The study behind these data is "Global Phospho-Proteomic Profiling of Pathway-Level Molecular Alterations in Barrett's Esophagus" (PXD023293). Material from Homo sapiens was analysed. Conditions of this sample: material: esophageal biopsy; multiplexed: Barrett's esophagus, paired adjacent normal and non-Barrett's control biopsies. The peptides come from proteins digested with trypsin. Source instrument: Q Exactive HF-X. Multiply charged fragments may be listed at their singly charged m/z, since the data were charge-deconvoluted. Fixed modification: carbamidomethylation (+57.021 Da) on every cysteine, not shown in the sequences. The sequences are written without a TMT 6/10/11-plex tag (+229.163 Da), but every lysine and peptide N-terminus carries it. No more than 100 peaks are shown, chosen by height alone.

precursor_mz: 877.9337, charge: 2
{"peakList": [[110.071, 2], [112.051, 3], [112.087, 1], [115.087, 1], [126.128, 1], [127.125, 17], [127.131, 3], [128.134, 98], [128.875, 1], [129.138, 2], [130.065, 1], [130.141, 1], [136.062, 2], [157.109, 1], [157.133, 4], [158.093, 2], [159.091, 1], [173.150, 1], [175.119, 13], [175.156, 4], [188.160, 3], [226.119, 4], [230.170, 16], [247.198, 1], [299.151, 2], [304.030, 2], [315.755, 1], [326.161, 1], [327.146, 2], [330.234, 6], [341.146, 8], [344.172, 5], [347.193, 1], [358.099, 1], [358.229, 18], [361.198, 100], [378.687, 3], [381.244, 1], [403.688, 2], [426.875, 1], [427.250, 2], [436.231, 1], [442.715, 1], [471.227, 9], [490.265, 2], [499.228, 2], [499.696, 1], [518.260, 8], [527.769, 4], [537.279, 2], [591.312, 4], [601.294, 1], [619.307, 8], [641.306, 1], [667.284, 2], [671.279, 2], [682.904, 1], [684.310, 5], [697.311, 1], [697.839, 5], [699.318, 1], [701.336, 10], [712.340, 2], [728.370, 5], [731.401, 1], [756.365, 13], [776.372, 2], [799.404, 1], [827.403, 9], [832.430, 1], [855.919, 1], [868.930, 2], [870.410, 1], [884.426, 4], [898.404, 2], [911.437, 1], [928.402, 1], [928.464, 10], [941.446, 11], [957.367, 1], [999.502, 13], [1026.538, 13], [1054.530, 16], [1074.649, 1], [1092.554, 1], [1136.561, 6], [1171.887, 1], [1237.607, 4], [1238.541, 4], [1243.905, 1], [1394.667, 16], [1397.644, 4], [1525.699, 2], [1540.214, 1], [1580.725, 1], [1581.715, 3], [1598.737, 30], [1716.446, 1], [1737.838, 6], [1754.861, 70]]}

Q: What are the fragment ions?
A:
* 361.198 = y2
* 128.134 = tag reporter
* 1754.861 = precursor
* 358.229 = b1
* 127.125 = tag reporter
* 230.170 = tag ion
* 1054.530 = b8
* 1394.667 = b11
* 999.502 = y9
* 1026.538 = a8
* 756.365 = b4
* 175.119 = y1
* 941.446 = b7
* 928.464 = y8
* 701.336 = y5
* 471.227 = b7²⁺
* 827.403 = b5
* 518.260 = b2
* 619.307 = b3
* 341.146 = PQD internal
* 1136.561 = y10
* 330.234 = a1
* 728.370 = a4
* 697.839 = b11²⁺
* 684.310 = y5-NH3
* 344.172 = y2-NH3
* 591.312 = a3
* 884.426 = b6
* 226.119 = PQ internal
* 527.769 = b8²⁺
* 1397.644 = y12
* 1237.607 = y11
* 127.131 = tag reporter
* 158.093 = y1-NH3
* 129.138 = tag reporter
* 868.930 = precursor-H2O²⁺
* 110.071 = imm(H)
* 490.265 = a2
* 126.128 = tag reporter
* 159.091 = imm(W)
* 112.087 = imm(R-NH3)
* 130.141 = tag reporter
* 799.404 = a5
* 911.437 = y8-NH3
* 442.715 = b6²⁺
* 601.294 = b3-H2O
* 157.109 = y1-H2O
* 699.318 = y12²⁺

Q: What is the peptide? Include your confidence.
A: QCTHAGGLPQDWR - secure, 99%

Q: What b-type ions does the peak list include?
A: b1, b2, b3, b4, b5, b6, b7, b8 and b11.

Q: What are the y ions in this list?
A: y1, y2, y5, y8, y9, y10, y11 and y12.